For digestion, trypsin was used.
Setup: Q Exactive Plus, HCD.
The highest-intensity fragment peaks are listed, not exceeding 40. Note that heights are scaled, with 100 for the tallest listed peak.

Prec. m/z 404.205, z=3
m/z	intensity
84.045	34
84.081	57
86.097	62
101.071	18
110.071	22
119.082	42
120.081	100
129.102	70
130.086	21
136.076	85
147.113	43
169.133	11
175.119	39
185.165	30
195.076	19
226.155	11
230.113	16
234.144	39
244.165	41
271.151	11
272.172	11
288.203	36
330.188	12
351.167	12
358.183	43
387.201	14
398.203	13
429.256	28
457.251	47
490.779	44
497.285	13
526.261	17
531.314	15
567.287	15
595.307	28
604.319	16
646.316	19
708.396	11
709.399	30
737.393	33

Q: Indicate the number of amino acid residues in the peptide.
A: Its length is 10 residues.

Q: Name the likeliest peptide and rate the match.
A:
#1 RNSVFQQGM(+15.99)K [0.99]

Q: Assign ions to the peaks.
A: [(147.113, "y1"), (351.167, "y3"), (271.151, "b2"), (358.183, "b3"), (457.251, "b4"), (604.319, "b5"), (129.102, "y1-H2O"), (130.086, "y1-NH3"), (330.188, "a3"), (429.256, "a4"), (398.203, "parent-H2O³⁺"), (84.045, "immonium Q-NH3"), (84.081, "immonium K-NH3"), (101.071, "immonium Q"), (120.081, "immonium F")]